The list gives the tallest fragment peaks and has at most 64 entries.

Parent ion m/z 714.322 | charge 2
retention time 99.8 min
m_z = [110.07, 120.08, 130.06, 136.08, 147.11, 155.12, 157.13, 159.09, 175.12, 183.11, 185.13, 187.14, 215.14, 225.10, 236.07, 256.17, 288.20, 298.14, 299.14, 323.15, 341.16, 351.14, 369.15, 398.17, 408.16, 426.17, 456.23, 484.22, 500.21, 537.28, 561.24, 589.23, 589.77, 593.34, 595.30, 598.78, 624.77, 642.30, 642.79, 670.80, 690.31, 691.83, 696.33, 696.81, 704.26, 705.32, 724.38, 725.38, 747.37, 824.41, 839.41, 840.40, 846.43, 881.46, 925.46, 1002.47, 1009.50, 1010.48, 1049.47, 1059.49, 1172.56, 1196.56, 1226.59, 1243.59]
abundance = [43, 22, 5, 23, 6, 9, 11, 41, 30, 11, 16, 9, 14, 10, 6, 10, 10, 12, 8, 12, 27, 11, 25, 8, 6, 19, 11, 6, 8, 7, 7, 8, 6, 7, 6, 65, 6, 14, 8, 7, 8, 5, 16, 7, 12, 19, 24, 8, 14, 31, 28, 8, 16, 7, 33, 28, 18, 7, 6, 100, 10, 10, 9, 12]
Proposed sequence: SGSHGYDMSAFIR
Confidence: near certain
Modified residues: none
Formula: C61H90N18O20S
Bonds covered: 10 of 12
Measured neutral mass: 1426.629 Da
Assigned peaks: imm H = 110.07, imm F = 120.08, imm Y = 136.08, y1 = 175.12, SH internal = 225.10, y2 = 288.20, a4 = 341.16, b4-H2O = 351.14, b4 = 369.15, b5-H2O = 408.16, b5 = 426.17, a6 = 561.24, b6 = 589.23, y10-H2O++ = 589.77, y5 = 593.34, y10++ = 598.78, y11++ = 642.30, y12++ = 670.80, b7 = 704.26, prec-H2O++ = 705.32, y6 = 724.38, y7 = 839.41, y8 = 1002.47, y9 = 1059.49, y10 = 1196.56

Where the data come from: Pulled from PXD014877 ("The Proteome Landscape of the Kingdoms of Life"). Experimental condition: organism: Gallus gallus; fraction: high-pH fraction 7. Proteolysis was carried out with trypsin. Instrument: Q Exactive, HCD.